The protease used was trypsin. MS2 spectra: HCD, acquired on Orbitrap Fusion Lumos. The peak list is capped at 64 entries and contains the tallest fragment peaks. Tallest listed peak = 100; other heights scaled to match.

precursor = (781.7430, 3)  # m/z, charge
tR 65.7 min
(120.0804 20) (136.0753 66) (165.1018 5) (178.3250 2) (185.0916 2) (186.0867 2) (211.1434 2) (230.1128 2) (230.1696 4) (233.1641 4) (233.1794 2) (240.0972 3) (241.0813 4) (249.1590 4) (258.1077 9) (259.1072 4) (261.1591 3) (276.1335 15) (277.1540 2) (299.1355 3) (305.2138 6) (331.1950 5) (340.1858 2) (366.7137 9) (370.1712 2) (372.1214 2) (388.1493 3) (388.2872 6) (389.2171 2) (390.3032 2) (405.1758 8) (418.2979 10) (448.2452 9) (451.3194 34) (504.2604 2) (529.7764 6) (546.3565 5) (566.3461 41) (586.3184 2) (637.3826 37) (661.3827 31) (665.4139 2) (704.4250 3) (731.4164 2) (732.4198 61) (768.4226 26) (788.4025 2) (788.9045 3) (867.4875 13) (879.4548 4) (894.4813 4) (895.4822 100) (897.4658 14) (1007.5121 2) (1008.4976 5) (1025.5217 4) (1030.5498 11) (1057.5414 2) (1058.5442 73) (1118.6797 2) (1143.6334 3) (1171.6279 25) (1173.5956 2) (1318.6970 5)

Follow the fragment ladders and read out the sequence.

Given a precursor m/z of 781.7430 and a charge of 3+, the neutral mass equals 2342.207 Da.

y series, reading in from the C-terminus, initial value water plus a proton (19.018):
y1 451.3194: +432.3016 = K(+304.21)
y2 566.3461: +115.0267 = D
y3 637.3826: +71.0365 = A
y4 768.4226: +131.0400 = M
y5 897.4658: +129.0432 = E
y6 1025.5217: +128.0559 = Q
Gap from the last y ion to MH+: 1317.69 = a gap of unknown composition

b ladder from the N-terminus, baseline proton = 1.007:
b1 418.2979: +417.2906 = L/I with the terminal +304.21
b2 546.3565: +128.0586 = Q
b3 661.3827: +115.0262 = D
b4 732.4198: +71.0371 = A
b5 895.4822: +163.0624 = Y
b6 1058.5442: +163.0620 = Y
b7 1171.6279: +113.0837 = L/I
b8 1318.6970: +147.0691 = F

The spectrum is assigned to [TMTpro]-LQDAYYIFQEMADK[TMTpro], calculated mass 2342.211 Da. These steps cannot tell L from I.

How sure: very strong, 99%
Peaks accounted for: immonium F (120.0804) | immonium Y (136.0753) | internal QE-CO (230.1128) | internal IF-CO (233.1641) | internal QE-H2O (240.0972) | internal YI-CO (249.1590) | internal QE (258.1077) | internal IF (261.1591) | internal FQ (276.1335) | internal YI (277.1540) | cleaved tag (305.2138) | internal IFQ (389.2171) | a1 (390.3032) | internal FQE (405.1758) | b1 (418.2979) | y1 (451.3194) | y6-H2O++ (504.2604) | b2 (546.3565) | y2 (566.3461) | y3 (637.3826) | b3 (661.3827) | a4 (704.4250) | b4 (732.4198) | y4 (768.4226) | a5 (867.4875) | y5-H2O (879.4548) | b5 (895.4822) | y5 (897.4658) | y6-H2O (1007.5121) | y6-NH3 (1008.4976) | y6 (1025.5217) | a6 (1030.5498) | b6 (1058.5442) | a7 (1143.6334) | b7 (1171.6279) | b8 (1318.6970)